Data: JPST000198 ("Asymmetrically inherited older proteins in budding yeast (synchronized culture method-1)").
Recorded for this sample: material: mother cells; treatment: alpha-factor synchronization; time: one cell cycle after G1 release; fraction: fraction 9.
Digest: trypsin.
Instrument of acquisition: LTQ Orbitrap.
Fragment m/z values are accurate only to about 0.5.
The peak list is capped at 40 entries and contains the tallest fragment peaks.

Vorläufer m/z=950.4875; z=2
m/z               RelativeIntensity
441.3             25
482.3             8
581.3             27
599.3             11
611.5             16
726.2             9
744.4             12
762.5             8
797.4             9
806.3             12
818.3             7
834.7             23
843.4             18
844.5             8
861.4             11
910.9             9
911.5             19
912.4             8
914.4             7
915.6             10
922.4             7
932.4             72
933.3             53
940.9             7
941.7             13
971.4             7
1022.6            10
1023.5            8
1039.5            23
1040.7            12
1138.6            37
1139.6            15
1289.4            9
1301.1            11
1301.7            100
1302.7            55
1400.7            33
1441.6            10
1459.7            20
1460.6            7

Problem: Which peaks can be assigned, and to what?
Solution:
- 1301.7: y11
- 1302.7: y11 iso1
- 1138.6: y10
- 1400.7: y12
- 581.3: b6-H2O
- 441.3: y3
- 834.7: y15++
- 1039.5: y9
- 1459.7: b14
- 911.5: y8
- 843.4: b8-H2O
- 611.5: y5
- 1139.6: y10 iso1
- 941.7: prec-H2O++
- 744.4: b7-H2O
- 1040.7: y9 iso1
- 861.4: b8
- 599.3: b6
- 1441.6: b14-H2O
- 797.4: y7
- 912.4: y8 iso1
- 844.5: b8-H2O iso1
- 762.5: b7
- 482.3: b5-H2O
- 1460.6: b14 iso1
- 971.4: b9-H2O

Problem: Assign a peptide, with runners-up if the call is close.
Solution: MTGPIVYVQNADGIFFK - 0.99